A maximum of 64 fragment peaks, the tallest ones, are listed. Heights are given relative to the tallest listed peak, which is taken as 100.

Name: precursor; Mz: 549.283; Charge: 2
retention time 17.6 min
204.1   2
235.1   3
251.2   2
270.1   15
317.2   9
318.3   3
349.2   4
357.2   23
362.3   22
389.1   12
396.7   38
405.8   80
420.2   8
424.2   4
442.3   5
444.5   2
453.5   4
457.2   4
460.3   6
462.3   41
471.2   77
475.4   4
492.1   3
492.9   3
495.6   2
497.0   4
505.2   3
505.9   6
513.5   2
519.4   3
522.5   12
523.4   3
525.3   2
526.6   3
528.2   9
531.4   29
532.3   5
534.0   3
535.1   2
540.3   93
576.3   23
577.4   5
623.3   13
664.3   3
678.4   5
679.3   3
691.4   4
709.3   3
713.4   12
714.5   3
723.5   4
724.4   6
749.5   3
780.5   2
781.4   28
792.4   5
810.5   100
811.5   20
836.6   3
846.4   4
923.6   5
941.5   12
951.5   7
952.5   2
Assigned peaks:
349.2 y3 +SDK
420.2 y4 +A
519.4 y5 +V
576.3 y6 +G
713.4 y7 +H
810.5 y8 +P
405.8 y8^2
923.6 y9 +L
462.3 y9^2
522.5 b5
678.4 b7 +GV
749.5 b8 +A
836.6 b9 +S
951.5 b10 +D
792.4 y8-18
396.7 y8-18^2
270.1 b3-18
357.2 a4 or y7^2
540.3 p-18^2
523.4 b5 13C
577.4 y6 13C
679.3 b7 13C
714.5 y7 13C
811.5 y8 13C
952.5 b10 13C
What it could be:
1) SSLPHGVASDK: 0.99
Mods: none; Elemental formula: C46H76N14O17; Monoisotopic mass: 1096.5513 Da; Explained intensity: 62%; Backbone bonds with an ion: 9 of 10; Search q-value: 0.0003; Protein: Uncharacterized peptidase YqhT (yqhT, P54518); Species: Bacillus subtilis; Precursor neutral mass: 1096.551 Da; Order not fixed by the main ion series: none

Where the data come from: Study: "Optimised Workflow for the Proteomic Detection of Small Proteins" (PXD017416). Species of origin: Bacillus subtilis subsp. subtilis str. 168. Sample details: strain: 168 trp+; material: cells; extract: trypsin digest; method: LTQ Orbitrap Elite, CID. The proteins were cleaved with trypsin. Fragmentation technique: CID. Fragments were measured at unit resolution, so match them within 0.5 m/z.